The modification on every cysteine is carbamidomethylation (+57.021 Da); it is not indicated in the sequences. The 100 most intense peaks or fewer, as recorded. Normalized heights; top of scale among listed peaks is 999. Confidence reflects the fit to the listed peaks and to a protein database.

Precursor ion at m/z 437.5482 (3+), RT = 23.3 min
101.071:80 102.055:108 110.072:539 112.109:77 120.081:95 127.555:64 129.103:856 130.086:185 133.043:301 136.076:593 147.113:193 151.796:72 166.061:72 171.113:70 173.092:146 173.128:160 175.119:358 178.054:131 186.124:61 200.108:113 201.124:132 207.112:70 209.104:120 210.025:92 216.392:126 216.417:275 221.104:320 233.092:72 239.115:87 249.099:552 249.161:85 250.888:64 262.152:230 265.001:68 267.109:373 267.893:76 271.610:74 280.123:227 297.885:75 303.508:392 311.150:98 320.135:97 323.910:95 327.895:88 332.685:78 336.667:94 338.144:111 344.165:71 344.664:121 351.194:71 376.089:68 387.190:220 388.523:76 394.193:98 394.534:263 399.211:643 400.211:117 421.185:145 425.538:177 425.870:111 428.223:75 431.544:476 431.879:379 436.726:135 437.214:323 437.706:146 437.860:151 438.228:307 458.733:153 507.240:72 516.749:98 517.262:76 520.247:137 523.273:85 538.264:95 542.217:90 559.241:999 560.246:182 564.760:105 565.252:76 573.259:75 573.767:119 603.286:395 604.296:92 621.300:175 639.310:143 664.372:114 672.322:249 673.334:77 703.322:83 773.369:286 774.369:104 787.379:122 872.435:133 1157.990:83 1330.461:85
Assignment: EHATVTICHSR
Certainty: very strong
Modified residues: only the fixed ones; Bonds covered: 10 of 10; Measured neutral mass: 1309.623 Da; Residues whose order the peaks leave open: none
Fragment ions: a1 102.055, imm(H) 110.072, imm(C(cam)) 133.043, internal-AT 173.092, internal-TV-28 173.128, y1 175.119, y3(2+) 200.108, internal-TV 201.124, internal-HA 209.104, a2 239.115, b2-18 249.099, y2 262.152, b2 267.109, y4-17(2+) 271.610, y4(2+) 280.123, b6-18(2+) 311.150, b3-18 320.135, y5(2+) 336.667, b3 338.144, y6(2+) 387.190, y10(3+) 394.534, y3 399.211, y3 M+1 400.211, b4-18 421.185, prec-18(3+) 431.544, prec-18(3+) M+1 431.879, b5-18 520.247, b5 538.264, y4-17 542.217, y4 559.241, y4 M+1 560.246, b6-18 621.300, b6 639.310, y5 672.322, y6 773.369, y6 M+1 774.369, y7 872.435

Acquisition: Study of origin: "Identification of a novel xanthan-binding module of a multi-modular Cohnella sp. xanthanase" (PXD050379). Sample species: Cohnella sp. Experimental condition: strain: 56 VKM B-36720; genome: JAZDQE000000000; material: culture supernatant (secretome); extract: in-gel tryptic digest. Digestion was done with trypsin. Spectra from Q Exactive HF, fragmentation method HCD.